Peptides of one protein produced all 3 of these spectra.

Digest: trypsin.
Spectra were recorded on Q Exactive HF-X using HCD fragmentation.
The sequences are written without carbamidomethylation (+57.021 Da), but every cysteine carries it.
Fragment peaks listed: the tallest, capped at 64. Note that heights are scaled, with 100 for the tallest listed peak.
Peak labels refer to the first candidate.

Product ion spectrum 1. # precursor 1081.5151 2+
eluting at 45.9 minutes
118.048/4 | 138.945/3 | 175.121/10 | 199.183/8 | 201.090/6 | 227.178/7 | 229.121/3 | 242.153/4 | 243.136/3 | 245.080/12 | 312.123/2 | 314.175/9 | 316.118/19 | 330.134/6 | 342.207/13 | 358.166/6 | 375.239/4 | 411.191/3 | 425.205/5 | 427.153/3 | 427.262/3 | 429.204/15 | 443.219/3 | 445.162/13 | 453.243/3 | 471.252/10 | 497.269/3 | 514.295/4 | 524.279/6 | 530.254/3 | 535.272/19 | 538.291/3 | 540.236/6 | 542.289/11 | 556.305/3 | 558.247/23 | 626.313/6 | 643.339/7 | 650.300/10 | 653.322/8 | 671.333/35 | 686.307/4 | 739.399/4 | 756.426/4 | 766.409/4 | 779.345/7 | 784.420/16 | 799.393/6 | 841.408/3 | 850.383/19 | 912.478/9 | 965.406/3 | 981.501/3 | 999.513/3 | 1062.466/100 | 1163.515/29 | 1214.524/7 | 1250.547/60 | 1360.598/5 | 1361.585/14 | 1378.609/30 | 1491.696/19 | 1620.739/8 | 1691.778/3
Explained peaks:
  175.121 y1
  375.239 y3
  535.272 y4
  650.300 y5
  779.345 y6
  850.383 y7
  965.406 y8
  1062.466 y9
  1163.515 y10
  1250.547 y11
  1378.609 y12
  1491.696 y13
  1620.739 y14
  1691.778 y15
  227.178 b2
  342.207 b3
  471.252 b4
  542.289 b5
  671.333 b6
  784.420 b7
  912.478 b8
  999.513 b9
  1360.598 y12-18
  1361.585 y12-17
  453.243 b4-18
  524.279 b5-18
  653.322 b6-18
  766.409 b7-18
  981.501 b9-18
  199.183 a2
  514.295 a5
  643.339 a6
  756.426 a7
  201.090 int EA
  229.121 int LD
  242.153 int LQ
  243.136 int EL
  245.080 int DE
  312.123 int EAE-18
  314.175 int AEL
  316.118 int DEA
  330.134 int EAE
  358.166 int LDE
  429.204 int LDEA
  443.219 int EAEL
  445.162 int DEAE
Suggested sequence: LLDEAELQSTPDAEDCSIR - confident, 99%

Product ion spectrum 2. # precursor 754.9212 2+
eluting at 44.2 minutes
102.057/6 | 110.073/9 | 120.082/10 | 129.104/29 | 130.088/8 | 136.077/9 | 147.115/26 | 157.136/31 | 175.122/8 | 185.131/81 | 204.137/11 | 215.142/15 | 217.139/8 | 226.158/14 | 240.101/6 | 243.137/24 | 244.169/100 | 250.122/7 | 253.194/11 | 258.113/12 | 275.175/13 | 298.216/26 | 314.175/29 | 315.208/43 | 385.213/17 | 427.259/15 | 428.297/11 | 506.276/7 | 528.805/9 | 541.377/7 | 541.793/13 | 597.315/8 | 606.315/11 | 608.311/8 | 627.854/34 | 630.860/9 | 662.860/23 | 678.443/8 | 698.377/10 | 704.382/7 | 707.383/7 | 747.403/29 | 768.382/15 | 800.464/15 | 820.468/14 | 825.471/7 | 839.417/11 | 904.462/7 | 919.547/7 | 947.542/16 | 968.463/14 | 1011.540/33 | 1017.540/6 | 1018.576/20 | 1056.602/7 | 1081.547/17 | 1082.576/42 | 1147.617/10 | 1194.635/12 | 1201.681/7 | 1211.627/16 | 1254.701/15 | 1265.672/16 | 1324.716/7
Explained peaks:
  147.115 y1
  244.169 y2
  315.208 y3
  428.297 y4
  541.377 y5
  678.443 y6
  825.471 y7
  1011.540 y9
  506.276 y9^2
  1082.576 y10
  541.793 y10^2
  1211.627 y11
  606.315 y11^2
  1324.716 y12
  662.860 y12^2
  698.377 y13^2
  185.131 b2
  298.216 b3
  427.259 b4
  968.463 b9
  1081.547 b10
  1194.635 b11
  1265.672 b12
  129.104 y1-18
  130.088 y1-17
  226.158 y2-18
  947.542 y9-64
  1018.576 y10-64
  597.315 y11-18^2
  630.860 y12-64^2
  904.462 b9-64
  1201.681 b12-64
  157.136 a2
  215.142 int LE-28
  240.101 int EAG-18
  243.137 int LE
  258.113 int EAG
  314.175 int ALE
  385.213 int ALEA
  102.057 imm E
  110.073 imm H
Suggested sequence: LALEAGEM[Oxidation]HLLAPK - confident, 99%

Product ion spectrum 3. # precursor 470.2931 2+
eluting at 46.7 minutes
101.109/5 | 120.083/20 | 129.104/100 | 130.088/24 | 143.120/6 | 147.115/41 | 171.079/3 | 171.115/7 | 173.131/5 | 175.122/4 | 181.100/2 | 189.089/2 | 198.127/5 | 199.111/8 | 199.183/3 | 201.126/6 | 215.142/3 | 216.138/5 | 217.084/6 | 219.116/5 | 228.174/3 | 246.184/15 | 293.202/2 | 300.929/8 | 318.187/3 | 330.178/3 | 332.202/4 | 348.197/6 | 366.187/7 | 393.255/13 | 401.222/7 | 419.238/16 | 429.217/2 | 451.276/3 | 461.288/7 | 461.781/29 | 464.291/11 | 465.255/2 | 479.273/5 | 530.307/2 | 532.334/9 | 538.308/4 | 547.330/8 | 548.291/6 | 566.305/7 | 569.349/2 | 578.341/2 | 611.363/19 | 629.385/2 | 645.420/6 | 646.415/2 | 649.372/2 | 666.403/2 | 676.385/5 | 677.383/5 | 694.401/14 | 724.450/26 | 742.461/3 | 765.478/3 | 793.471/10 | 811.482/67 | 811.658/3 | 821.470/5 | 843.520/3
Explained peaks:
  147.115 y1
  246.184 y2
  393.255 y3
  464.291 y4
  611.363 y5
  724.450 y6
  811.482 y7
  216.138 b2
  547.330 b5
  694.401 b6
  793.471 b7
  129.104 y1-18
  130.088 y1-17
  228.174 y2-18
  198.127 b2-18
  199.111 b2-17
  530.307 b5-17
  676.385 b6-18
  101.109 a1
  666.403 a6
  765.478 a7
  461.288 precursor-18^2
  461.781 precursor-17^2
  173.131 int SL-28
  201.126 int SL
  219.116 int FA
  318.187 int AFV
  332.202 int LFA
  348.197 int SLF
  366.187 int FAF
  419.238 int SLFA
  465.255 int FAFV
  479.273 int LFAF
  120.083 imm F
Suggested sequence: KSLFAFVK - confident, 99%

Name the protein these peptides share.
Uncharacterized protein (RAK27_10650, A0AAW9K620, Carnobacterium maltaromaticum).

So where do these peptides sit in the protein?
LLDEAELQSTPDAEDCSIR (18-36), LALEAGEMHLLAPK (49-62), KSLFAFVK (63-70).

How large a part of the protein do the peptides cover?
41 out of 96 residues (43%).